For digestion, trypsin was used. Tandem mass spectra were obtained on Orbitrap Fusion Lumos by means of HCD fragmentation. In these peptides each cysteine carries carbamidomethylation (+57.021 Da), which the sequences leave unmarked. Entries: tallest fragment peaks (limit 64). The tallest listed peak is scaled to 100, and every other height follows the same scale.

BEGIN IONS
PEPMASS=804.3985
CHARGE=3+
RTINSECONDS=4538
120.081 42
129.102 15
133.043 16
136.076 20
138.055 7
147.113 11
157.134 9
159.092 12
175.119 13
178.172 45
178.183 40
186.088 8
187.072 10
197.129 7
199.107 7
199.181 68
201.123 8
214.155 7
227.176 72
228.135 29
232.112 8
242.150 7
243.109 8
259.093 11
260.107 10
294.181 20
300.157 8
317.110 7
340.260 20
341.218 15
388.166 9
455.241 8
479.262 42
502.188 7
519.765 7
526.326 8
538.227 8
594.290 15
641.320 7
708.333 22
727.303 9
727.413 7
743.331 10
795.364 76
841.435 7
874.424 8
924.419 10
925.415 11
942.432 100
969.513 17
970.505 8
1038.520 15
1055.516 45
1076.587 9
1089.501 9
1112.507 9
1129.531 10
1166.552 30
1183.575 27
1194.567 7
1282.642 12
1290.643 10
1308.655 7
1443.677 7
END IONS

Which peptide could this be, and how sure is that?
  ILIADSNNQCVQIFSNDGQFK | secure, 99%

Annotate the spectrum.
  147.113 y1
  294.181 y2
  479.262 y4
  594.290 y5
  708.333 y6
  795.364 y7
  942.432 y8
  1055.516 y9
  1183.575 y10
  1282.642 y11
  227.176 b2
  340.260 b3
  526.326 b5
  841.435 b8
  1129.531 b10
  129.102 y1-H2O
  924.419 y8-H2O
  1166.552 y10-NH3
  1112.507 b10-NH3
  199.181 a2
  186.088 internal-GQ
  187.072 internal-AD
  214.155 internal-QI-CO
  228.135 internal-VQ
  232.112 internal-CV-CO
  242.150 internal-QI
  243.109 internal-NQ
  260.107 internal-CV
  300.157 internal-IAD
  317.110 internal-DSN
  341.218 internal-VQI
  388.166 internal-QCV
  120.081 imm. F
  133.043 imm. C(cam)
  925.415 y8-H2O+i